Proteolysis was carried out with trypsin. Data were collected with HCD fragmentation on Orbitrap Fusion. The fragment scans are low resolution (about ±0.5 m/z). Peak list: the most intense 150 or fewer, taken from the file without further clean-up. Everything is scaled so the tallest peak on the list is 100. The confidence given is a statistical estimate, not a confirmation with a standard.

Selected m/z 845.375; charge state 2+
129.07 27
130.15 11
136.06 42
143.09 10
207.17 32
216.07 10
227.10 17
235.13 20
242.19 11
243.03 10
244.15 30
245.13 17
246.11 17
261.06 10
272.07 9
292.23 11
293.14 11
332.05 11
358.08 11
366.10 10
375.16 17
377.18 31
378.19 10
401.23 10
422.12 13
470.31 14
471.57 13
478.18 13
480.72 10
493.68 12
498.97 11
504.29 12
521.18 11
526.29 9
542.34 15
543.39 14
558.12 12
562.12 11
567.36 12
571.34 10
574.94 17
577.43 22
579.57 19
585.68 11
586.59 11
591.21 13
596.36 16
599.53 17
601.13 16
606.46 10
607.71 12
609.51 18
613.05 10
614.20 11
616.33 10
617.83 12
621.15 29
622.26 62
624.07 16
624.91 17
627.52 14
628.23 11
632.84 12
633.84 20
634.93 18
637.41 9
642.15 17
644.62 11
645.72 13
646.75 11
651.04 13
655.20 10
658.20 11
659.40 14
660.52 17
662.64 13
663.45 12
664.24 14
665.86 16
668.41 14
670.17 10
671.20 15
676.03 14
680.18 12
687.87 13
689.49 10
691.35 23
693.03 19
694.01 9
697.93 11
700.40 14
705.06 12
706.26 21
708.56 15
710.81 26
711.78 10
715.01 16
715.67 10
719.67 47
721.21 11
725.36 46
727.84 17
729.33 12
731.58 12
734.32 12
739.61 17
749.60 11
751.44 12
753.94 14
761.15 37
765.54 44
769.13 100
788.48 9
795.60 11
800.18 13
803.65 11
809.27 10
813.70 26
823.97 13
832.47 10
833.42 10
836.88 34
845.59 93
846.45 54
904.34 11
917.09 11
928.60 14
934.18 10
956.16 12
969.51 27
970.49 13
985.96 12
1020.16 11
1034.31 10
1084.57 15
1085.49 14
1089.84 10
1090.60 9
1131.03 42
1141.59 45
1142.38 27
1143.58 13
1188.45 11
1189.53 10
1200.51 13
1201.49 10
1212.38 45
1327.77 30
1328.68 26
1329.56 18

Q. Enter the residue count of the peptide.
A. A total of 15 residues.

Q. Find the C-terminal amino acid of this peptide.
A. K = lysine.

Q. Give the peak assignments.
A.
y3 377.18
y5 577.43
y6 691.35
y8 969.51
y9 1084.57
y10 1141.59
y11 1212.38
y12 1327.77
b2 235.13
b4 478.18
b7 721.21
b11 1200.51
y1-H2O 129.07
a2 207.17
a5 521.18
imm(Y) 136.06
y3+i 378.19
y8+i 970.49
b11+i 1201.49
y12+i 1328.68

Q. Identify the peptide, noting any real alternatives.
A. AYQDAGDDYNSIMVK
ID confidence: near certain, 99%
Alternatives: none